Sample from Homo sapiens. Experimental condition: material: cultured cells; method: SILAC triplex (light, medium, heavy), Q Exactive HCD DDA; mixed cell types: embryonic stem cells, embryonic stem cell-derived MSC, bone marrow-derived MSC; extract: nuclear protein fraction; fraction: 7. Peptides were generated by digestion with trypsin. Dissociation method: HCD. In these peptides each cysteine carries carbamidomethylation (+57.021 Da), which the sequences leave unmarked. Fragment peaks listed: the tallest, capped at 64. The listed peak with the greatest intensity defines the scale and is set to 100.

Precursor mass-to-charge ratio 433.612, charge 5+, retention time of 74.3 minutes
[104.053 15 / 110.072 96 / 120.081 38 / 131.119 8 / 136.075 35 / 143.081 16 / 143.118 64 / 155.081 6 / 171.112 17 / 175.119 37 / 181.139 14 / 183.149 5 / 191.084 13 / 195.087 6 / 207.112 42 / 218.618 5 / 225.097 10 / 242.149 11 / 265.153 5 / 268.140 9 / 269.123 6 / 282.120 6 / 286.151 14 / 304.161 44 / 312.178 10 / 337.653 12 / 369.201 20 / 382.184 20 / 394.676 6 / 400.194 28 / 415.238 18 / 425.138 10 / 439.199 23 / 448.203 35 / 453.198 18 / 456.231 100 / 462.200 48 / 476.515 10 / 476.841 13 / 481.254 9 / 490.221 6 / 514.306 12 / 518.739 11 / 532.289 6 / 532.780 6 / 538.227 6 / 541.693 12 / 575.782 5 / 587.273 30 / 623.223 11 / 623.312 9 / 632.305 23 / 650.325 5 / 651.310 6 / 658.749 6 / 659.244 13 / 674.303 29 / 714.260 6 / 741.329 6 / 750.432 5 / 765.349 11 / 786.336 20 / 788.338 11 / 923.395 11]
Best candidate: ERNVDDGHIININSMSGHR [very high]
Modifications: none | Molecular formula: C87H142N32O31S | Calculated mass: 2163.0239 Da | Bonds covered: 13 of 18 | Protein match: Dehydrogenase/reductase SDR family member 11 (DHRS11, Q6UWP2) | Species: Homo sapiens | Precursor neutral mass: 2163.024 Da
Fragment annotation: immonium M 104.053 | immonium H 110.072 | y1 175.119 | int GH 195.087 | b2-18 268.140 | b2-17 269.123 | int SGH 282.120 | b2 286.151 | y2 312.178 | y6^2 337.653 | y3 369.201 | b3-18 382.184 | y7^2 394.676 | b3 400.194 | int DDGH 425.138 | y4-17 439.199 | b8-18^2 453.198 | y4 456.231 | b8^2 462.200 | b4-18 481.254 | b9^2 518.739 | y5 587.273 | b11^2 632.305 | y6 674.303 | b7 786.336 | y7 788.338 | b8 923.395